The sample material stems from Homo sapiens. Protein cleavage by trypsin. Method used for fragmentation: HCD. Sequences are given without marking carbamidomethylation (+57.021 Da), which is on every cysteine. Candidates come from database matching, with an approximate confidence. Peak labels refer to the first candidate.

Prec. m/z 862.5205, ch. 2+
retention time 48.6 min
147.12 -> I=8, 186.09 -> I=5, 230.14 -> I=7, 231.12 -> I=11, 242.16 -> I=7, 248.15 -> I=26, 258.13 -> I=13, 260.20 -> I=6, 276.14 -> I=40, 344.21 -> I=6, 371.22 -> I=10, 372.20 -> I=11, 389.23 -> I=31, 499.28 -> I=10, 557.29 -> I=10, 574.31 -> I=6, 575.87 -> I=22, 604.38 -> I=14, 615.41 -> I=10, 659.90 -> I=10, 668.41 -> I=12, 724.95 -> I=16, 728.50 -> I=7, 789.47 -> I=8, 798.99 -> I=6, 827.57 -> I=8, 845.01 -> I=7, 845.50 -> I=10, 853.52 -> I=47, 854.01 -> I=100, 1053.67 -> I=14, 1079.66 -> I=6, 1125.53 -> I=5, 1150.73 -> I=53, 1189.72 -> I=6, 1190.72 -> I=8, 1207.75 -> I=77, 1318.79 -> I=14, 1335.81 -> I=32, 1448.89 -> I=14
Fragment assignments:
827.57 y7+
1053.67 y9+ +PE
1150.73 y10+ +P
575.87 y10++
1207.75 y11+ +G
604.38 y11++
1335.81 y12+ +Q
668.41 y12++
1448.89 y13+ +I
724.95 y13++
789.47 b14++
1190.72 y11-NH3+
1318.79 y12-NH3+
659.90 y12-NH3++
853.52 precursor-H2O++
854.01 precursor-NH3++
Candidate: QFIQGPPEVIRALKK
Confidence in the match: confident
Calculated monoisotopic mass: 1723.0145 Da | Precursor error: +6.9 ppm | Explained intensity: 63% | Bond coverage: 7 of 14 | Source protein: Ethylmalonyl-CoA decarboxylase (ECHDC1, Q9NTX5)